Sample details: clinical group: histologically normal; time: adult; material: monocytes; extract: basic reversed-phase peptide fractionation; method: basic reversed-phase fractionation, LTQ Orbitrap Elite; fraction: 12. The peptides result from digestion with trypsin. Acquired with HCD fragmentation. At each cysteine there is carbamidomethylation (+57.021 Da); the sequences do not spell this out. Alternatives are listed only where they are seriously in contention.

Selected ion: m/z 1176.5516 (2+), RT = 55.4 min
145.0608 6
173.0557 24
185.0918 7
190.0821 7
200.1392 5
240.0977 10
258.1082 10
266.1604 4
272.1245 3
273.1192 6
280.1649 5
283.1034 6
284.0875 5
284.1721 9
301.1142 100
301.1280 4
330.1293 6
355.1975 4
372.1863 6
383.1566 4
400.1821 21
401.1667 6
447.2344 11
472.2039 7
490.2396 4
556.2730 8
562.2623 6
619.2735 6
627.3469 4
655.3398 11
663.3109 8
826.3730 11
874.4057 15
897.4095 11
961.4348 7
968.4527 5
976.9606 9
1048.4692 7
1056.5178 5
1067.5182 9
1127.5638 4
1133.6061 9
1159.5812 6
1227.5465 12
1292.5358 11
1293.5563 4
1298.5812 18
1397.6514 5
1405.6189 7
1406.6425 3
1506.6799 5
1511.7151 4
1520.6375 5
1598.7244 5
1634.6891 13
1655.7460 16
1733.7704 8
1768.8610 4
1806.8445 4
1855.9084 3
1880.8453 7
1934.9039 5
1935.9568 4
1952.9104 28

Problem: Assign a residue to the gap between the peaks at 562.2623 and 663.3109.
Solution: A gap of 101.0486 fits threonine (T), residue mass 101.0477.

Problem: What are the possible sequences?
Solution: [+43.0058]-EQVPSLGSNVACGLAYTDYHK, very strong

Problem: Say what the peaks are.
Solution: 145.0608 -> a1+, 173.0557 -> b1+, 185.0918 -> internal PS, 266.1604 -> y2-H2O+, 273.1192 -> a2+, 283.1034 -> b2-H2O+, 284.0875 -> b2-NH3+, 284.1721 -> y2+, 301.1142 -> b2+, 301.1280 -> internal YH, 355.1975 -> internal PSLG, 372.1863 -> a3+, 383.1566 -> b3-NH3+, 400.1821 -> b3+, 447.2344 -> y3+, 556.2730 -> internal PSLGSN, 562.2623 -> y4+, 663.3109 -> y5+, 826.3730 -> y6+, 897.4095 -> y7+, 968.4527 -> y18-NH3++, 976.9606 -> y18++, 1067.5182 -> y9+, 1227.5465 -> y10+, 1298.5812 -> y11+, 1397.6514 -> y12+, 1598.7244 -> y14+, 1655.7460 -> y15+, 1934.9039 -> y18-H2O+, 1952.9104 -> y18+

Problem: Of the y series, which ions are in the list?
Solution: y2, y3, y4, y5, y6, y7, y9, y10, y11, y12, y14, y15 and y18.